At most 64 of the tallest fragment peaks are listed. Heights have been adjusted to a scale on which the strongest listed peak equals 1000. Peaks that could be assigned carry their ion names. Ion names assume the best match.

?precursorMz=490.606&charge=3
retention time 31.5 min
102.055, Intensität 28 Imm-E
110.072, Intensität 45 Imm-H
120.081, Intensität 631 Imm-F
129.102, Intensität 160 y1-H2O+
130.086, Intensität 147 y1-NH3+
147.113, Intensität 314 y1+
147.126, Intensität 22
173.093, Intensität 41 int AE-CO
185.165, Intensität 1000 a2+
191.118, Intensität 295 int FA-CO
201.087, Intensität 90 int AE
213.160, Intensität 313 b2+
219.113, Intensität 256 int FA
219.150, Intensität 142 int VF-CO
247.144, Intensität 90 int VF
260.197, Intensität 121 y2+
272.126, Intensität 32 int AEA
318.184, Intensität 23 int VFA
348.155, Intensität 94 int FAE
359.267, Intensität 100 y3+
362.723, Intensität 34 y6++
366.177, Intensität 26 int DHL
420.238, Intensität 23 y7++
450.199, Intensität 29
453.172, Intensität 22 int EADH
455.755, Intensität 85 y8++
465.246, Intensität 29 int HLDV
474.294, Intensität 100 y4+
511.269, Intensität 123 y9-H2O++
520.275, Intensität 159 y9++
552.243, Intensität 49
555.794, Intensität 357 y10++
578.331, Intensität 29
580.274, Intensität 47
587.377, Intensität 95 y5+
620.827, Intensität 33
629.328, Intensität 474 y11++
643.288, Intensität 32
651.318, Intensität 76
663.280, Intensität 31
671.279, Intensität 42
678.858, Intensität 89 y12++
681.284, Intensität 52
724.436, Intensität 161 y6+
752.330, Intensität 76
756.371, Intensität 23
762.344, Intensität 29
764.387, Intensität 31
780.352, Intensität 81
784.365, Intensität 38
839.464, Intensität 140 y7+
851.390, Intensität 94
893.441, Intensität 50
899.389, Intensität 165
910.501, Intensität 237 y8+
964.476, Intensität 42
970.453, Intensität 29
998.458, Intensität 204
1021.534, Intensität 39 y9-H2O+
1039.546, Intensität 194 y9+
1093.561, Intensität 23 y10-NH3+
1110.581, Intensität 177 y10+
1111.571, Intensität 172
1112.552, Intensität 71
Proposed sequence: IVFAEADHLDVLK
Confidence: confident
PTMs: none | Chemical formula: C68H108N16O20 | Theoretical neutral mass: 1468.7926 Da | Share of listed intensity explained: 81% | Bonds covered: 12 of 12 | Protein: Malic protein NAD-binding protein (Celly_1875, F0RCK1) | Protein positions: 444-456 | Organism: Cellulophaga lytica | Neutral mass: 1468.796 Da

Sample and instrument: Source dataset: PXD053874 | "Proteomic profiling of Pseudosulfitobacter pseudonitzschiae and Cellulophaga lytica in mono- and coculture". The study covers Cellulophaga lytica and Pseudosulfitobacter pseudonitzschiae. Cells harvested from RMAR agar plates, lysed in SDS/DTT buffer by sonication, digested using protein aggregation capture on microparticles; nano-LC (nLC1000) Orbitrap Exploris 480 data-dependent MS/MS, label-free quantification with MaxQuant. Sample details: material: cells from agar colonies; medium: RMAR agar (1.2% agar). For digestion, trypsin was used. The spectra come from Orbitrap Exploris 480, and fragmentation was by HCD.